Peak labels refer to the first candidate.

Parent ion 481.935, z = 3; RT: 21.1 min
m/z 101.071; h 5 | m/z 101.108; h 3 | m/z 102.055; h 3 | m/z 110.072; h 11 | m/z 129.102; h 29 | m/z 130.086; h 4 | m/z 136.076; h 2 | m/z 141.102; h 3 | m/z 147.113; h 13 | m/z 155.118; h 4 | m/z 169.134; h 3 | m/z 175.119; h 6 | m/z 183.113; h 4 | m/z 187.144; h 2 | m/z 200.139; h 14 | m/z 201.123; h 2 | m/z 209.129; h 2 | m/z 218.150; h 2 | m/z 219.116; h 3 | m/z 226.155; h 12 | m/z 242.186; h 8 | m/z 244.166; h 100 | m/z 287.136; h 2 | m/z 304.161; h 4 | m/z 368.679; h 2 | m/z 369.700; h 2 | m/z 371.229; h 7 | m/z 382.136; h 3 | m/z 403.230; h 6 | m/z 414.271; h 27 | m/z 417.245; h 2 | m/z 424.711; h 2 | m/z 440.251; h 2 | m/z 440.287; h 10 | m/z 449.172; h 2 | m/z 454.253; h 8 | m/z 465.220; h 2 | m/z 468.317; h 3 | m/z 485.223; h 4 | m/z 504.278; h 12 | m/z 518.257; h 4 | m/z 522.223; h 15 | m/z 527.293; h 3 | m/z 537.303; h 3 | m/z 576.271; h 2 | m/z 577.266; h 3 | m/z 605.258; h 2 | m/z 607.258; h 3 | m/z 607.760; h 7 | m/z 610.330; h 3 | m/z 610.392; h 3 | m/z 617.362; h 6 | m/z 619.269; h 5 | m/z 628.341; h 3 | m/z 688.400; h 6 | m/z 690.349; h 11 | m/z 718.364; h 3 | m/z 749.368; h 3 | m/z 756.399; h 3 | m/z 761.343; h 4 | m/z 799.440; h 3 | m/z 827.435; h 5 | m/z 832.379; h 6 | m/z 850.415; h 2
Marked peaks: 147.113 = y(1), 218.150 = y(2), 417.245 = y(4), 209.129 = y(4)++, 504.278 = y(5), 617.362 = y(6), 688.400 = y(7), 527.293 = b(4), 628.341 = b(5), 756.399 = b(6), 827.435 = b(7), 129.102 = y(1)-H2O, 130.086 = y(1)-NH3, 200.139 = y(2)-H2O, 201.123 = y(2)-NH3, 610.330 = b(5)-H2O, 369.700 = b(6)-H2O++, 799.440 = a(7), 101.071 = Q immonium, 101.108 = K immonium, 102.055 = E immonium
Peptide call: LRQETQALSAQAK
Confidence in the match: 0.99
Intensity explained: 28% | Backbone bonds with an ion: 8 of 12 | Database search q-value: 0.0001 | Protein: Coiled-coil domain-containing protein 88B (Ccdc88b, Q4QRL3) | Position in protein: 303-315 | Organism: Mus musculus | Measured neutral mass: 1442.783 Da | Order not fixed by the main ion series: L1-E4, A10-Q11
Likely also present: NIDEHANEDVER [z=3] - 175.119 = y(1), 304.161 = y(2), 403.230 = y(3), 518.257 = y(4), 761.343 = y(6), 832.379 = y(7)

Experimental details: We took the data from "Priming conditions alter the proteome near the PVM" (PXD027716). Organism(s): Mus musculus. Recorded for this sample: strain: T. gondii ME49 expressing GFP and luciferase; material: bone marrow-derived dendritic cells; treatment: Toxoplasma gondii infection; time: 2 h post-infection. The protease here was trypsin. MS2 spectra: HCD, acquired on Q Exactive HF.